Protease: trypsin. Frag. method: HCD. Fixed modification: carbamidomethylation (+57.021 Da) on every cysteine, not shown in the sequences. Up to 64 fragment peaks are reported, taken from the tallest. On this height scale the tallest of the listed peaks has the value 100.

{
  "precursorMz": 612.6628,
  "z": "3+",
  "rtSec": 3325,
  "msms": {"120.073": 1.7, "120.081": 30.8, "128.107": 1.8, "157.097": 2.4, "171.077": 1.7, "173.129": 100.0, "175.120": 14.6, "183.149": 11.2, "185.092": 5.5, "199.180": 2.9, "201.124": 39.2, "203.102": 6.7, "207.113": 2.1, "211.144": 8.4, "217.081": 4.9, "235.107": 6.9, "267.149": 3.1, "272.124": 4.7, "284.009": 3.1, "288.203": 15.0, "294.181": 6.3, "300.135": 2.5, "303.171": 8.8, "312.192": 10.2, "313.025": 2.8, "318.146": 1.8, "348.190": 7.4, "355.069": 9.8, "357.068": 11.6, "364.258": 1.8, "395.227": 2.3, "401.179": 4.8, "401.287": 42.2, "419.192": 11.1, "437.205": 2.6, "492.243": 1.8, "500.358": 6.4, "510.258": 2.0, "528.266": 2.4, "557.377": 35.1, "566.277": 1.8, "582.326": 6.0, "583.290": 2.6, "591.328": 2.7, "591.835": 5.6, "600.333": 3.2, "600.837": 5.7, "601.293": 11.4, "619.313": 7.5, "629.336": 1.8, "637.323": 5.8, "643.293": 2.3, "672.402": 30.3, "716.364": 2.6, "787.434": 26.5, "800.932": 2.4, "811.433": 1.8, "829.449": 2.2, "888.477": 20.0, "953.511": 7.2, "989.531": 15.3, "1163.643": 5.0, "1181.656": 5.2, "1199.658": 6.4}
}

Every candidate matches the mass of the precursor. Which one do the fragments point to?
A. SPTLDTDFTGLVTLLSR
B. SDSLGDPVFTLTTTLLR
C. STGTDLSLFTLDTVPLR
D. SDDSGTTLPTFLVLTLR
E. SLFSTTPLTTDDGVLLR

Choice E (SLFSTTPLTTDDGVLLR). b and y ions that find a matching peak: 2 for A, 3 for B, 2 for C, 2 for D and 14 for E.

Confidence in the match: 0.99
Interpreted peaks:
mz,ion
173.129,a2
401.287,y3
201.124,b2
557.377,y5
120.081,Imm-F
672.402,y6
787.434,y7
888.477,y8
989.531,y9
288.203,y2
175.120,y1
183.149,internal-PL-28
312.192,internal-TPL
211.144,internal-PL
619.313,b6-18
348.190,b3
235.107,internal-FS
203.102,internal-TT
500.358,y4
1199.658,y11
294.181,internal-TPL-18
637.323,b6
185.092,internal-TT-18
1181.656,y11-18
217.081,internal-TD
272.124,internal-DGV
600.333,y11(2+)
591.328,y11-18(2+)
437.205,internal-FSTT
716.364,b7-18
157.097,internal-GV
528.266,internal-PLTTD
643.293,internal-PLTTDD
829.449,b8-18
207.113,internal-FS-28